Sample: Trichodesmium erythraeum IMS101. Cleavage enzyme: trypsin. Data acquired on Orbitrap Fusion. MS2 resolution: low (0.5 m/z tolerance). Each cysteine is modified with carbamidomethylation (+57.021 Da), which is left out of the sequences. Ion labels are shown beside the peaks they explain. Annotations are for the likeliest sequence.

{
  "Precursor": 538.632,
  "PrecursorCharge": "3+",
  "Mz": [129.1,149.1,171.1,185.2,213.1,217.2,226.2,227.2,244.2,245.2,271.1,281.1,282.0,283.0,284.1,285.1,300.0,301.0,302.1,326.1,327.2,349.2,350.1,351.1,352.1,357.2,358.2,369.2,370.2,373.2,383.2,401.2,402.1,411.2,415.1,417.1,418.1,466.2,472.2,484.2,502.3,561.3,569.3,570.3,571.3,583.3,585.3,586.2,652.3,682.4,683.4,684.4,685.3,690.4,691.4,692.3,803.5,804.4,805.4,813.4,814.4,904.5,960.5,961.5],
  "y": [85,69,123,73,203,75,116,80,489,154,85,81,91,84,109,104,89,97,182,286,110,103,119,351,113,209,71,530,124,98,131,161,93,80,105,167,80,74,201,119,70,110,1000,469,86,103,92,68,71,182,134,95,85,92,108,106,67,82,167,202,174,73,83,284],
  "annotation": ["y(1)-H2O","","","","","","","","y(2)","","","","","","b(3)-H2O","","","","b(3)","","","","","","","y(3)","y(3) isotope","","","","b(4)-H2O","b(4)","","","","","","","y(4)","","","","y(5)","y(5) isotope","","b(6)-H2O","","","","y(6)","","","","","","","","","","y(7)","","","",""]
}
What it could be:
1. VSDVVTSLMIPDLPK (confidence 99%)
Modified residues: none; Formula: C72H124N16O23S; Matched intensity: 37%; Bond coverage: 8 of 14; Source protein: OpcA protein (Tery_0685, Q118F2); Residues: 188-202; Organism: Trichodesmium erythraeum; Neutral mass: 1612.874 Da; Stretches of unproven order: V1-D3, V5-L8, P14-K15